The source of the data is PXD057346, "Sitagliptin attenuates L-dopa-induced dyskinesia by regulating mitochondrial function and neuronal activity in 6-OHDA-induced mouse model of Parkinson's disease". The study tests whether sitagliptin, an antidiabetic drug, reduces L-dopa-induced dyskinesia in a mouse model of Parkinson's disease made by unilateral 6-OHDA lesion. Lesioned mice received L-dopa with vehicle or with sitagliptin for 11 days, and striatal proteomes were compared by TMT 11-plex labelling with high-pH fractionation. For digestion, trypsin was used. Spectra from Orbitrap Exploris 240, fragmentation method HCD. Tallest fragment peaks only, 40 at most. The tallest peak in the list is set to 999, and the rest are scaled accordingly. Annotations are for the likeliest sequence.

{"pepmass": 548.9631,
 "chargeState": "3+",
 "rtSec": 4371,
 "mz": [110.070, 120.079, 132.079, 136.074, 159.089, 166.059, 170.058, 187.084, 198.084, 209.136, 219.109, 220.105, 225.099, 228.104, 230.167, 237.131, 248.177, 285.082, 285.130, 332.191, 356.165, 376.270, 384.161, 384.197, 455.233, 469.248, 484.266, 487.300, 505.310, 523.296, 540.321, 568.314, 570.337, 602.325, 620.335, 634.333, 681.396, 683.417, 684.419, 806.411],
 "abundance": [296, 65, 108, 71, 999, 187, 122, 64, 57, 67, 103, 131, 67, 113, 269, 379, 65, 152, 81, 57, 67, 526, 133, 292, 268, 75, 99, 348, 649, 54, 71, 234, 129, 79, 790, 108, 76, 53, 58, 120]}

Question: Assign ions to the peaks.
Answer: 376.27 (y1), 505.31 (y2), 620.34 (y3), 806.41 (y4), 237.13 (b2), 384.20 (b3), 455.23 (b4), 568.31 (b5), 681.40 (b6), 487.30 (y2-H2O), 602.33 (y3-H2O), 209.14 (a2), 540.32 (a5), 219.11 (int FA), 285.13 (int HF), 332.19 (int FAL), 356.17 (int HFA), 469.25 (int HFAL), 110.07 (H immonium), 120.08 (F immonium), 159.09 (W immonium), 230.17 (tag ion)

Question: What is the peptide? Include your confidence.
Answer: VHFALLGTWDEK[TMT6plex] - 99%

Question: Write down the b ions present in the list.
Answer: b2, b3, b4, b5 and b6.